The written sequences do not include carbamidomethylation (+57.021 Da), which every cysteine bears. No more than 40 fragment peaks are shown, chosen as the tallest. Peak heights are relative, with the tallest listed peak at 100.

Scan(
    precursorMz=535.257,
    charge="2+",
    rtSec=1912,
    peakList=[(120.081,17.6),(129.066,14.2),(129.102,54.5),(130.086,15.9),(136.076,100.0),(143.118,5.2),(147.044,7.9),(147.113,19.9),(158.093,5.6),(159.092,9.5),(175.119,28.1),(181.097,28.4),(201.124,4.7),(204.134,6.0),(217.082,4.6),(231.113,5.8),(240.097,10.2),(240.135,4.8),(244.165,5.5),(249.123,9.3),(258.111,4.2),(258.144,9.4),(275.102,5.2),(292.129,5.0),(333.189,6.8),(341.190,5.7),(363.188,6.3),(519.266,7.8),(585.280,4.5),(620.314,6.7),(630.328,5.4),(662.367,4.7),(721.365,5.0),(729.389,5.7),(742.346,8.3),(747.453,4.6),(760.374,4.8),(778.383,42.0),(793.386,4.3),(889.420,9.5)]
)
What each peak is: y1 at 175.119, y3 at 333.189, y4 at 519.266, y5 at 620.314, y6 at 721.365, y7 at 778.383, b2 at 292.129, y1-17 at 158.093, y7-18 at 760.374, y8-17 at 889.420, b2-17 at 275.102, immonium Y at 136.076, immonium W at 159.092
Interpretation: YQGTTWSAR [0.99]
Mods: none; Chemical formula: C47H68N14O15; Monoisotopic mass: 1068.4989 Da; Intensity explained: 46%; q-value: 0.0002; Taxon: Treponema denticola; Neutral mass: 1068.499 Da; Order not shown by the fragments: Y1-Q2, S7-A8

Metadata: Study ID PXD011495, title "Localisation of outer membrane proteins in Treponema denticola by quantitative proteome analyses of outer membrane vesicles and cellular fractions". The specimen is from Treponema denticola ATCC 35405. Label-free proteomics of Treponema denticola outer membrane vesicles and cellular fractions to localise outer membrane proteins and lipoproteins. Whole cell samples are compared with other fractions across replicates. Experimental condition: strain: ATCC 35405. Proteolysis: trypsin. Data acquired on Q Exactive.